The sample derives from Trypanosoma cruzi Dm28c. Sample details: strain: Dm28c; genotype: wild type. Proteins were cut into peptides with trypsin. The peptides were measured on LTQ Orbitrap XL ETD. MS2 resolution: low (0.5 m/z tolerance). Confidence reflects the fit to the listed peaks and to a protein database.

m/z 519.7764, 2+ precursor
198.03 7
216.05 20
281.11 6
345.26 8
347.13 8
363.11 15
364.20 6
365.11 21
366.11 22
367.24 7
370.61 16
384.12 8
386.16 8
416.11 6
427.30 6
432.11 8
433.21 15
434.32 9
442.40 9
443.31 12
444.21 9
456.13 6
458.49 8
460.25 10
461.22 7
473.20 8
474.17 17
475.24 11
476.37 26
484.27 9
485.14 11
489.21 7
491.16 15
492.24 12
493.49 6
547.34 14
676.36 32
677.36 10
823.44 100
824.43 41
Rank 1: SKFESLAEK
Reliability: confident, 99%
Modified residues: none | Chemical formula: C46H75N11O16 | Matched intensity: 54% | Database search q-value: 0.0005 | Precursor neutral mass: 1037.538 Da
Assigned peaks: y7 at 823.44, y7+i at 824.43, y6 at 676.36, y8^2 at 476.37, b2 at 216.05, b4-H2O at 474.17, b3 at 363.11, y5 at 547.34, y4 at 460.25, y6+i at 677.36, b3-H2O at 345.26, y3 at 347.13, b2-H2O at 198.03